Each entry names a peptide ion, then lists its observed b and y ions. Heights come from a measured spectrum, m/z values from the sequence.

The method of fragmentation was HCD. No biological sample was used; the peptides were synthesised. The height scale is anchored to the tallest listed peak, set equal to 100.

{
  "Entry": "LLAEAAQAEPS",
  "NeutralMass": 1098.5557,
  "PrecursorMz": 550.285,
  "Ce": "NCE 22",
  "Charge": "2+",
  "mass_to_charge": [106.050,203.103,227.175,298.213,332.145,427.255,498.292,531.241,569.329,602.278,697.388,768.425,897.468],
  "rel": [1,100,6,2,2,2,4,3,4,1,7,10,27],
  "label": ["y1","y2","b2","b3","y3","b4","b5","y5","b6","y6","b7","b8","b9"]
}

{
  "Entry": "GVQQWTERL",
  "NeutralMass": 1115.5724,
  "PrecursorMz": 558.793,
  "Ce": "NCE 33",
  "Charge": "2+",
  "mass_to_charge": [132.102,157.097,285.156,288.203,352.690,413.214,417.246,480.749,518.293,599.294,704.373,829.384,832.431,960.490],
  "rel": [3,25,20,18,3,4,22,1,68,2,100,2,74,44],
  "label": ["y1","b2","b3","y2","y5^2+","b4","y3","y7^2+","y4","b5","y5","b7","y6","y7"]
}

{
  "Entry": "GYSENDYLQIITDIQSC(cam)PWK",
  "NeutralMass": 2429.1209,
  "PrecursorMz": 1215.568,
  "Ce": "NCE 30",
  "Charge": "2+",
  "mass_to_charge": [147.113,221.092,308.124,333.192,430.245,437.167,590.276,666.237,677.308,805.366,829.300,918.450,1033.477,1070.443,1134.525,1183.527,1247.609,1296.611,1360.693,1488.752,1601.836],
  "rel": [3,8,7,8,64,2,28,11,44,32,11,42,31,8,74,10,100,3,42,34,24],
  "label": ["y1","b2","b3","y2","y3","b4","y4","b6","y5","y6","b7","y7","y8","b9","y9","b10","y10","b11","y11","y12","y13"]
}

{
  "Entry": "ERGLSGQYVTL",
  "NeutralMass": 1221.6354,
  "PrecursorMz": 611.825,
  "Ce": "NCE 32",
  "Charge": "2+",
  "mass_to_charge": [132.102,233.150,286.151,332.218,364.688,446.220,456.257,495.754,543.289,546.278,600.310,728.369,891.432,990.500,1091.548],
  "rel": [15,100,3,2,11,16,6,2,6,20,7,87,91,51,4],
  "label": ["y1","y2","b2","y3","b7^2+","b8^2+","b4","b9^2+","b5","b10^2+","b6","b7","b8","b9","b10"]
}